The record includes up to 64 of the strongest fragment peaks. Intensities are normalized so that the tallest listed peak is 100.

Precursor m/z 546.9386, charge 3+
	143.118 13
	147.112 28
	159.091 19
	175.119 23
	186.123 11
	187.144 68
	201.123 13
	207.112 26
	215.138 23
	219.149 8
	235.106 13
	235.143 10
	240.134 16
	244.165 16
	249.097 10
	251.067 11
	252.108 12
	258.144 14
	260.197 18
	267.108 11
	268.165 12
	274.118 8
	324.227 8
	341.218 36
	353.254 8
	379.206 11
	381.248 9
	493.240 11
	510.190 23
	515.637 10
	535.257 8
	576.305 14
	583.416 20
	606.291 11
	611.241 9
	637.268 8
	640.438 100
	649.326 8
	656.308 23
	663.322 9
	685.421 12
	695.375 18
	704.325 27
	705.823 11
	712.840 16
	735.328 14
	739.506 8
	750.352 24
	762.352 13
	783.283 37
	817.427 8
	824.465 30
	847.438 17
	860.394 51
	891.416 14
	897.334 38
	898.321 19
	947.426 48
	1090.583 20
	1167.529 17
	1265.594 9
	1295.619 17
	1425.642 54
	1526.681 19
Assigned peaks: 147.11 y1+ +K | 535.26 y5+ | 606.29 y6+ +A | 735.33 y7+ +E | 891.42 y8+ +K(fo) | 1167.53 y10+ +FE | 1295.62 y11+ +K | 712.84 y12++ +E | 215.14 b2+ +TI | 186.12 y2-H2O+ | 704.33 y12-NH3++ | 187.14 a2+
Proposed peptide: TIEKFEK(fo)EAAEMGK
Probability: 0.90
PTMs: formylation on K7; Molecular formula: C71H115N17O25S; Error: -1.9 ppm; Intensity explained: 20%; Backbone bonds with an ion: 8 of 13; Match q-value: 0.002; Measured neutral mass: 1637.794 Da; Order not fixed by the main ion series: T1-I2, F5-E6, A10-G13

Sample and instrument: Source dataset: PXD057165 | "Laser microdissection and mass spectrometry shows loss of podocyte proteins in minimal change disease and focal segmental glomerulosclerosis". The sample under study is from Homo sapiens. The sample: material: kidney glomeruli (laser-microdissected, FFPE biopsy); clinical group: membranous nephropathy. The proteins underwent trypsin digestion. Acquisition was done on Q Exactive.